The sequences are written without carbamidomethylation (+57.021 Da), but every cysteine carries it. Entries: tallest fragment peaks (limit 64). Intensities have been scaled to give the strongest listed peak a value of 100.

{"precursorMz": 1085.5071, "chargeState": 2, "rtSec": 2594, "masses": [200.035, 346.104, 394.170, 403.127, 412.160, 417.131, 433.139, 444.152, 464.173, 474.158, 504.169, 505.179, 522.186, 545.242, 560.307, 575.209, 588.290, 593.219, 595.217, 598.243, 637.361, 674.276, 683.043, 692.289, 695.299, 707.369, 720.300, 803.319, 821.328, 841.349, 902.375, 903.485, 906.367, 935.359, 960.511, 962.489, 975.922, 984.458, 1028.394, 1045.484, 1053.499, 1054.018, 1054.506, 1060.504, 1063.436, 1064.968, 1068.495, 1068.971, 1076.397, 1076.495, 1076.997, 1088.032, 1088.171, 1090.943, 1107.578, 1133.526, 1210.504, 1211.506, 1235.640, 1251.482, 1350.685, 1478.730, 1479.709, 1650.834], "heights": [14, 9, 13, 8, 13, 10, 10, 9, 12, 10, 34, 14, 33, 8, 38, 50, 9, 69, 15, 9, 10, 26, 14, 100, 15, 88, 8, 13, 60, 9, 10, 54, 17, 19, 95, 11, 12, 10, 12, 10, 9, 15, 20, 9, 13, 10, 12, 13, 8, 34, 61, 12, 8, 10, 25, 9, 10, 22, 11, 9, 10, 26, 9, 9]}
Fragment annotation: y5 (560.31), y6 +F (707.37), y8 +PV (903.49), y9 +G (960.51), y10 +F (1107.58), y11 +Q (1235.64), y13 +EN (1478.73), b5 (522.19), b6 +A (593.22), b7 +V (692.29), b8 +E (821.33), b10 +NQ (1063.44), b11 +F (1210.50), b3-H2O (346.10), b4-H2O (433.14), b5-H2O (504.17), b6-H2O (575.21), b7-H2O (674.28), b8-H2O (803.32), precursor-CH4SO^2 (1053.50), precursor-H2O^2 (1076.50), precursor-NH3^2 (1077.00)
Best candidate: ESM(+15.99)SAAVENQFGPVFDQLGK (99%)
Calculated monoisotopic mass: 2169.0048 Da
Precursor error: -2.4 ppm
Intensity explained: 64%
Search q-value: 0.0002
Protein match: Tapemeasure protein (22, Q9B099)
Residues: 163-182
Neutral mass: 2169.000 Da
Order not shown by the fragments: E1-A5, P13-V14, D16-K20

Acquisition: The sample was taken from Mycobacterium phage Bxb1. Sample conditions: material: purified phage particles; extract: SDS lysate, S-trap tryptic digest. The proteins were cleaved with trypsin. The instrument used was timsTOF Pro 2.